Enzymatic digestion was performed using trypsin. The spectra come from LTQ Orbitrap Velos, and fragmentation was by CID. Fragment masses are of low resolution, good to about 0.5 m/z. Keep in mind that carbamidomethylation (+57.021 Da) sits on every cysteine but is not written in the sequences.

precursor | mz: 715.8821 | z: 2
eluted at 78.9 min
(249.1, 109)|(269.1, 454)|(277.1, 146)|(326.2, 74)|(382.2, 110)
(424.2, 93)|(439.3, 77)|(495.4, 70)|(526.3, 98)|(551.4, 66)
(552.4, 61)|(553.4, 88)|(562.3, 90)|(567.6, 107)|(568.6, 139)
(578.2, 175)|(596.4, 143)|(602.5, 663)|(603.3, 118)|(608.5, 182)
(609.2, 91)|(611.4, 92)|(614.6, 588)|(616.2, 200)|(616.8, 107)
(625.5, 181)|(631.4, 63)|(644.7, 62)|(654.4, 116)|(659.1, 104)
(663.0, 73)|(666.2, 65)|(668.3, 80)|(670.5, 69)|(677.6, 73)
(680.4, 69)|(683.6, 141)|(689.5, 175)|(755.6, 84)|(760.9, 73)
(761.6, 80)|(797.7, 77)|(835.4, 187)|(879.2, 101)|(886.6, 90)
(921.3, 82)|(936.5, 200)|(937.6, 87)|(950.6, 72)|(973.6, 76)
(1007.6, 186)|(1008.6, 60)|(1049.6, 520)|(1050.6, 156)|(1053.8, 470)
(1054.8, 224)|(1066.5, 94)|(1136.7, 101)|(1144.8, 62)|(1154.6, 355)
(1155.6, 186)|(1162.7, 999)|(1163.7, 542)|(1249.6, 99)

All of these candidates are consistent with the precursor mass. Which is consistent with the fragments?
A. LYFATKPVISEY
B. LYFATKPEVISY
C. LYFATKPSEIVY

Option B: LYFATKPEVISY. Ion matches (b and y): 12 for A, 17 for B and 12 for C.

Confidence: confident, 99%
Peak labels: 249.1: a2 | 269.1: y2 | 277.1: b2 | 382.2: y3 | 424.2: b3 | 495.4: b4 | 578.2: b5-H2O or y10 2+ | 596.4: b5 | 625.5: b11 2+ | 835.4: y7 | 936.5: y8 | 937.6: y8 13C | 950.6: b8 | 1007.6: y9 | 1008.6: y9 13C | 1049.6: b9 | 1050.6: b9 13C | 1144.8: b10-H2O | 1154.6: y10 | 1155.6: y10 13C | 1162.7: b10 | 1163.7: b10 13C | 1249.6: b11